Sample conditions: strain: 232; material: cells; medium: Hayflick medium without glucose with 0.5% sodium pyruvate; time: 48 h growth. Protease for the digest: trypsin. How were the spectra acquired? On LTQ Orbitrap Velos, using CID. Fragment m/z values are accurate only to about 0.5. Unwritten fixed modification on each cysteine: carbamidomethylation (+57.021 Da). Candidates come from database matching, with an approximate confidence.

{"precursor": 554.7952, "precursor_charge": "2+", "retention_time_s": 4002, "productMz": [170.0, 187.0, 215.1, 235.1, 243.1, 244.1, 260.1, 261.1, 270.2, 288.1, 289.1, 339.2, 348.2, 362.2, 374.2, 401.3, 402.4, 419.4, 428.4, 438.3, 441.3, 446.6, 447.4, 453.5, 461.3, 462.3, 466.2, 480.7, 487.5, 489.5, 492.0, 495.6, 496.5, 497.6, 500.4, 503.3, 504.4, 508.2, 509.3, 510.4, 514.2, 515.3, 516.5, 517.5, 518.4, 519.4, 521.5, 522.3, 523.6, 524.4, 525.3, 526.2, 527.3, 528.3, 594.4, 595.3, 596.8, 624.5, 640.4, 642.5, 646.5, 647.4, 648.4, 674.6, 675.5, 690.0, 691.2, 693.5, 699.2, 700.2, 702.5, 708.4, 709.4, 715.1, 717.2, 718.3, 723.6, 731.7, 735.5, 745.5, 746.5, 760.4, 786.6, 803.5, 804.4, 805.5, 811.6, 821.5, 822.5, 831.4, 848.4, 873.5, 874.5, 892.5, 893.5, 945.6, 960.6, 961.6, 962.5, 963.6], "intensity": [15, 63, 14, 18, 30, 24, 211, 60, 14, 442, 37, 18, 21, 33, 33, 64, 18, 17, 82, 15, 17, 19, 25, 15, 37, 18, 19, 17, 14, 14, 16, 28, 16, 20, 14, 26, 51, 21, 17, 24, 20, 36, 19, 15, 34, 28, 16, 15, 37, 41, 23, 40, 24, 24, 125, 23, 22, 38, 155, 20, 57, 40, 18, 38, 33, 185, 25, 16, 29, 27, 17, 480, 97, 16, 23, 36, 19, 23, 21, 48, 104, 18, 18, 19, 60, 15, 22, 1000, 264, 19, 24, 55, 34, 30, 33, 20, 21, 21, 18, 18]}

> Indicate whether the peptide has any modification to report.
No modification to report.

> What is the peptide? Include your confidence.
* TWINGYINK - 99%

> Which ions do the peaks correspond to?
a2+ 260.1; b2+ 288.1; y3+ 374.2; b3+ 401.3; b3+ iso1 402.4; b4+ 515.3; y5+ 594.4; y5+ iso1 595.3; y6+ 708.4; y6+ iso1 709.4; b6-NH3+ 718.3; b6+ 735.5; y7-NH3+ 804.4; y7-NH3+ iso1 805.5; y7+ 821.5; y7+ iso1 822.5; b7+ 848.4

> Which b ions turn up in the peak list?
b2, b3, b4, b6 and b7.